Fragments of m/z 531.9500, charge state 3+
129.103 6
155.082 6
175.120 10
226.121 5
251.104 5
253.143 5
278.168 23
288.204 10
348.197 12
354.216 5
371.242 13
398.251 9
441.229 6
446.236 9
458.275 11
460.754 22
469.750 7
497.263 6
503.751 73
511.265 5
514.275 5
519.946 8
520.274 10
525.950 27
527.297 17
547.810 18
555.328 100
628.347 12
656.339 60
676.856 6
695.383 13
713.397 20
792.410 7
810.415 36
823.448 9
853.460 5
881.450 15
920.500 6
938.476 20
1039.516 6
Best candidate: RQLEEPGAGTPSPVR - confident
Modified residues: none; Formula: C67H112N22O23; Backbone bonds with an ion: 10 of 14; Measured neutral mass: 1592.828 Da
Ion assignments: int(PG) = 155.082; y1 = 175.120; int(PGA) = 226.121; y5²⁺ = 278.168; y7-H2O²⁺ = 348.197; y3-NH3 = 354.216; y3 = 371.242; b3 = 398.251; b8²⁺ = 441.229; y4 = 458.275; y10-H2O²⁺ = 460.754; b10-H2O²⁺ = 511.265; parent-H2O³⁺ = 525.950; b4 = 527.297; y5 = 555.328; a5 = 628.347; b5 = 656.339; y7-H2O = 695.383; y7 = 713.397; b7-H2O = 792.410; b7 = 810.415; y9-H2O = 823.448; a8 = 853.460; b8 = 881.450; y10-H2O = 920.500; b9 = 938.476; b10 = 1039.516

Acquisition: This sample is of Homo sapiens origin. Fragmentation mode: HCD.